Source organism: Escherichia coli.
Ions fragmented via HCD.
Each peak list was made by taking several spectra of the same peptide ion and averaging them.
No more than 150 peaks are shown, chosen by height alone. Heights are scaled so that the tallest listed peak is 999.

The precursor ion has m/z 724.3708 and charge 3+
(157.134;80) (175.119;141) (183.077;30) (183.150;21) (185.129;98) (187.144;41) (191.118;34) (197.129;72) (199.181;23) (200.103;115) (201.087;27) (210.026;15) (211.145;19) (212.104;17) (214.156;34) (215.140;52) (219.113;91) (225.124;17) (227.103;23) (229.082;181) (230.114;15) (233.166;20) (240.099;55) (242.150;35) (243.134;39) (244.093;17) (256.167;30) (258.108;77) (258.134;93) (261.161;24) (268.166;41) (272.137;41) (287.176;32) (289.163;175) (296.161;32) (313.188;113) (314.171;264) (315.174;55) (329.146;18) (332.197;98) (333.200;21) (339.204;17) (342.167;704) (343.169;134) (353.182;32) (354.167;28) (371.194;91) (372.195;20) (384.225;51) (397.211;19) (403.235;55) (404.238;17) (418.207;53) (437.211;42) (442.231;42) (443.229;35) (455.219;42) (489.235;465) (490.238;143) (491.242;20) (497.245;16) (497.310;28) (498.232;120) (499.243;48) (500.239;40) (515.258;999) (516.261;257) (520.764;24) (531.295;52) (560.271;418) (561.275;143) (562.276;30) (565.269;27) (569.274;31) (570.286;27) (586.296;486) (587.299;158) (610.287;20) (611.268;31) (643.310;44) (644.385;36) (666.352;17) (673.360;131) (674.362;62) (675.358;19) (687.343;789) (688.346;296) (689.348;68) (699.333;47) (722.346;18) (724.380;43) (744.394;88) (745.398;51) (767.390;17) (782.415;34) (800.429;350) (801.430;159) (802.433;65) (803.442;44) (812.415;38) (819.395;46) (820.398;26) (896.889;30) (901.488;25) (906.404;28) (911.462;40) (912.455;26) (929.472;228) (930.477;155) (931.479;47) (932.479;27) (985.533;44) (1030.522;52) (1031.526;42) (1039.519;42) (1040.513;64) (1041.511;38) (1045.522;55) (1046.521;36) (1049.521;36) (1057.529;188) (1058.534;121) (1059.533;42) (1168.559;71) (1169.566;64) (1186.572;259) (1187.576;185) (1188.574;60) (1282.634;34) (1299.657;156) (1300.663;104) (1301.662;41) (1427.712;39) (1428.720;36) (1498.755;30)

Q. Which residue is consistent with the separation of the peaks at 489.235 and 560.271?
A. Subtraction gives 71.036, which matches the residue mass of alanine (A) (71.037).

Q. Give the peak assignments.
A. 175.119 (y1) | 289.163 (y2) | 418.207 (y3) | 515.258 (y4) | 258.134 (y4^2+) | 586.296 (y5) | 687.343 (y6) | 800.429 (y7) | 929.472 (y8) | 1057.529 (y9) | 1186.572 (y10) | 1299.657 (y11) | 1427.712 (y12) | 1498.755 (y13) | 229.082 (b2) | 342.167 (b3) | 489.235 (b4) | 560.271 (b5) | 673.360 (b6) | 744.394 (b7) | 985.533 (b9) | 272.137 (y2-NH3) | 497.245 (y4-H2O) | 498.232 (y4-NH3) | 569.274 (y5-NH3) | 782.415 (y7-H2O) | 911.462 (y8-H2O) | 1039.519 (y9-H2O) | 1040.513 (y9-NH3) | 1168.559 (y10-H2O) | 1282.634 (y11-NH3) | 201.087 (a2) | 314.171 (a3) | 724.380 (p^3+) | 157.134 (internal AI-CO) | 185.129 (internal AI) | 187.144 (internal LT-CO) | 191.118 (internal FA-CO) | 197.129 (internal LT-H2O) | 200.103 (internal AQ) | 214.156 (internal QI-CO) | 215.140 (internal LT) | 219.113 (internal FA) | 225.124 (internal IE-H2O) | 227.103 (internal PE) | 230.114 (internal EQ-CO) | 233.166 (internal IF-CO) | 240.099 (internal EQ-H2O) | 242.150 (internal QI) | 243.134 (internal IE) | 244.093 (internal EN) | 256.167 (internal ALA) | 258.108 (internal EQ) | 261.161 (internal IF) | 313.188 (internal LAQ) | 332.197 (internal AIF) | 353.182 (internal QIE-H2O) | 371.194 (internal QIE) | 384.225 (internal ALAQ) | 403.235 (internal AIFA) | 442.231 (internal AQIE) | 500.239 (internal IEQE) | 315.174 (a3 isotope) | 333.200 (internal AIF isotope) | 343.169 (b3 isotope) | 372.195 (internal QIE isotope) | 404.238 (internal AIFA isotope) | 490.238 (b4 isotope) | 491.242 (b4 2nd isotope) | 499.243 (y4-NH3 isotope) | 516.261 (y4 isotope) | 561.275 (b5 isotope) | 562.276 (b5 2nd isotope) | 587.299 (y5 isotope) | 674.362 (b6 isotope) | 675.358 (b6 2nd isotope) | 688.346 (y6 isotope) | 689.348 (y6 2nd isotope) | 745.398 (b7 isotope) | 801.430 (y7 isotope) | 802.433 (y7 2nd isotope) | 803.442 (y7 3rd isotope) | 912.455 (y8-H2O isotope) | 930.477 (y8 isotope) | 931.479 (y8 2nd isotope) | 932.479 (y8 3rd isotope) | 1041.511 (y9-NH3 isotope) | 1058.534 (y9 isotope) | 1059.533 (y9 2nd isotope) | 1169.566 (y10-H2O isotope) | 1187.576 (y10 isotope) | 1188.574 (y10 2nd isotope) | 1300.663 (y11 isotope) | 1301.662 (y11 2nd isotope) | 1428.720 (y12 isotope)

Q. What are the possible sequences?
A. {"[Formyl]-EAIFALAQIEQELTAPENR": "99%"}

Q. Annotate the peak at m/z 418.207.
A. m/z 418.207 represents y3, namely the last 3 residues (ENR), charge 1+.

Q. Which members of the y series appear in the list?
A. y1, y2, y3, y4, y5, y6, y7, y8, y9, y10, y11, y12 and y13.

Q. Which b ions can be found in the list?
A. b2, b3, b4, b5, b6, b7 and b9.